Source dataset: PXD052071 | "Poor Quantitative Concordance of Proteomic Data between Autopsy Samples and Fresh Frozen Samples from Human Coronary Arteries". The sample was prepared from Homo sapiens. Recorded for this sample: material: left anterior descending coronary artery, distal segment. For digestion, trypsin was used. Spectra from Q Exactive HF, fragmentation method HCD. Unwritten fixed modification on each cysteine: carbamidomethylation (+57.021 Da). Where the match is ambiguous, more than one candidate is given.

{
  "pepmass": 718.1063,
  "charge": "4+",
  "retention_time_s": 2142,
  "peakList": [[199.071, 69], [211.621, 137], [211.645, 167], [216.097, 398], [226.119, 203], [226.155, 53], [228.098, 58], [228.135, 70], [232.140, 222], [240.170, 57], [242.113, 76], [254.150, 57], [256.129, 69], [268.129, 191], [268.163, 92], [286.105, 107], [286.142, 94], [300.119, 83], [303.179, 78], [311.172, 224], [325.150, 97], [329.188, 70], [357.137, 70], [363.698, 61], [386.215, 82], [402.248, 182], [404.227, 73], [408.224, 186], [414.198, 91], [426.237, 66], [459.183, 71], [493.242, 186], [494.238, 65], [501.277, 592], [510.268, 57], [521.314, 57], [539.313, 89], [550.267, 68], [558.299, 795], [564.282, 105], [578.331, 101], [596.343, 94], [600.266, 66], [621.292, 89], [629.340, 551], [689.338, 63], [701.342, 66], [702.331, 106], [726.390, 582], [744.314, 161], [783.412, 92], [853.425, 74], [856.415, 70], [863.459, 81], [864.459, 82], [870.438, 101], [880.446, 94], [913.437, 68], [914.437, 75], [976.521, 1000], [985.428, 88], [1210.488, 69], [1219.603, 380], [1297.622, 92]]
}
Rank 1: GLTGPIGPP[+15.9949]GPAGAP[+15.9949]GDKGESGPSGPAGPTGAR (confidence 30%)
Neutral mass: 2868.396 Da
What each peak is: 303.179 = y3 +GAR; 404.227 = y4 +T; 501.277 = y5 +P; 558.299 = y6 +G; 629.340 = y7 +A; 726.390 = y8 +P; 363.698 = y8++; 783.412 = y9 +G; 870.438 = y10 +S; 1297.622 = y15; 329.188 = b4; 426.237 = b5 +P; 539.313 = b6 +I; 596.343 = b7 +G; 863.459 = b10 +PP[+15.9949]G; 386.215 = y4-H2O; 853.425 = y10-NH3; 254.150 = b3-H2O; 311.172 = b4-H2O; 408.224 = b5-H2O; 521.314 = b6-H2O; 578.331 = b7-H2O; 914.437 = b21-H2O++; 226.119 = internal GPA; 242.113 = internal GAP[+15.9949]; 256.129 = internal TGP; 268.129 = internal GPP[+15.9949]; 286.105 = internal P[+15.9949]GD; 325.150 = internal GPP[+15.9949]G; 414.198 = internal P[+15.9949]GDK; 493.242 = internal PP[+15.9949]GPAG; 600.266 = internal P[+15.9949]GDKGE; 864.459 = b10 iso1